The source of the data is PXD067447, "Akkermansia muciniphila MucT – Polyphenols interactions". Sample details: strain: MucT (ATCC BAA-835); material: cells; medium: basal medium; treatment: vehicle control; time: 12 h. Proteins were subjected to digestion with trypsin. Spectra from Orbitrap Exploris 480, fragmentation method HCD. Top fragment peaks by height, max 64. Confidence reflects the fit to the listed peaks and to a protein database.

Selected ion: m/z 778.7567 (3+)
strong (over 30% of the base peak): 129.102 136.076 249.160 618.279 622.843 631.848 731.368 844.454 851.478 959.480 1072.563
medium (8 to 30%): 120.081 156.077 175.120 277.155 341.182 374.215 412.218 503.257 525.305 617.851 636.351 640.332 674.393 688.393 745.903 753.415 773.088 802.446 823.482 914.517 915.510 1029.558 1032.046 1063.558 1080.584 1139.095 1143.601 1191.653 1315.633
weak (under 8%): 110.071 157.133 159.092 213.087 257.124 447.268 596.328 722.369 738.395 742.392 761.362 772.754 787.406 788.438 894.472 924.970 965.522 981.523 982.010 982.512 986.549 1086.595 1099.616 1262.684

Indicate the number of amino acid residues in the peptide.
21 residues long.

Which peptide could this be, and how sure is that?
YLTGRFLPDKAIDILDEAGAR - 99%

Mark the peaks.
959.480 -> y9 | 851.478 -> b7 | 731.368 -> y7 | 631.848 -> b11^2+ | 1072.563 -> y10 | 844.454 -> y8 | 618.279 -> y6 | 249.160 -> a2 | 622.843 -> b11-H2O^2+ | 136.076 -> imm(Y) | 1143.601 -> y11 | 1063.558 -> b9 | 745.903 -> b13^2+ | 503.257 -> y5 | 1029.558 -> y19^2+ | 688.393 -> b12^2+ | 341.182 -> PDK internal | 277.155 -> b2 | 374.215 -> y4 | 823.482 -> a7 | 120.081 -> imm(F) | 412.218 -> PDKA internal | 773.088 -> precursor-H2O^3+ iso1 | 1191.653 -> b10 | 802.446 -> b14^2+ | 640.332 -> PDKAID internal | 525.305 -> PDKAI internal | 636.351 -> y12^2+ | 175.120 -> y1 | 1262.684 -> b11 | 738.395 -> b6 | 742.392 -> y14^2+ | 596.328 -> b10^2+ | 213.087 -> PD internal | 772.754 -> precursor-H2O^3+